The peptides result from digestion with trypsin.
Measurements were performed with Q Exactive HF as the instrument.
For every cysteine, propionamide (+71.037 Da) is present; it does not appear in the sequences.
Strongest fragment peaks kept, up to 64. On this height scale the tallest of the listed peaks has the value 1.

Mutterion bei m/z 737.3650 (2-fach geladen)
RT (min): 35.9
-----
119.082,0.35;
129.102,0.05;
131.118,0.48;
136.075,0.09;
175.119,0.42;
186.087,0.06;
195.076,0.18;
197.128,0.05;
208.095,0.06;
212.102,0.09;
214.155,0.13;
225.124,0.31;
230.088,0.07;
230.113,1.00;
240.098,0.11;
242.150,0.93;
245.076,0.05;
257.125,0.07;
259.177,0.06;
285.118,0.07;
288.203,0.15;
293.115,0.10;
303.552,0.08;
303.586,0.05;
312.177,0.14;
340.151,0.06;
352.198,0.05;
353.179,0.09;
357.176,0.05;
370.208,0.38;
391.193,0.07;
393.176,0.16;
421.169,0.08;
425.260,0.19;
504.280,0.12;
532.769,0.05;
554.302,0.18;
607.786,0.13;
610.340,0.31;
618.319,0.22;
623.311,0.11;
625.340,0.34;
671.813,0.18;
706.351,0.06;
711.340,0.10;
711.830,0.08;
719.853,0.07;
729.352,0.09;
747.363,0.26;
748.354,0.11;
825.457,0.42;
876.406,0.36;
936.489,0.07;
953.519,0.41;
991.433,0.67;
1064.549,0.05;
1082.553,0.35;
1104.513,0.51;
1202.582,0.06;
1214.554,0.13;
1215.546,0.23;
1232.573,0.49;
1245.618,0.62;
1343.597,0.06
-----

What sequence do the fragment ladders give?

A neutral mass of 1472.715 Da follows from the precursor at m/z 737.3650 with charge 2+.

Starting from water plus a proton (19.018), the y series reads from the C-terminus:
y1 175.119: +156.101 = R
y2 288.203: +113.084 = L/I
y4 504.280: +216.077 = possibly D + T, or E + S (order not shown)
y5 618.319: +114.039 = N
y6 747.363: +129.044 = E
y7 876.406: +129.043 = E
y8 991.433: +115.027 = D
y9 1104.513: +113.080 = L/I
y10 1232.573: +128.060 = Q
Remainder from the last y ion to MH+: 241.15 = possibly L/I + Q (order not shown)

The b ions, taken from the N-terminus, build up from a proton (1.007):
b2 242.150: +241.143 = possibly L/I + Q (order not shown)
b3 370.208: +128.058 = Q

These singly charged ions give only part of the sequence: (241.143 Da)QLDEEN(216.077 Da)LR. Each L may be isoleucine.

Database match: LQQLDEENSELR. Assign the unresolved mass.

241.143: LQ, 241.143 by calculation
216.077: SE, 216.075 by calculation
The whole peptide comes to 1472.711 Da, against 1472.715 measured.

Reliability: very high, 99%
Annotation: b2 242.150; y8 991.433; y9 1104.513; y10 1232.573; y1 175.119; b3 370.208; y7 876.406; b2-17 225.124; y6 747.363; y10-17 1215.546; y5 618.319; y11-18(2+) 671.813; y2 288.203; y10-18(2+) 607.786; y10-18 1214.554; a2 214.155; y4 504.280; y6-18 729.352; b3-17 353.179; internal-QQ 257.125; y11-17 1343.597; internal-QLD 357.176; b3-18 352.198; internal-DE 245.076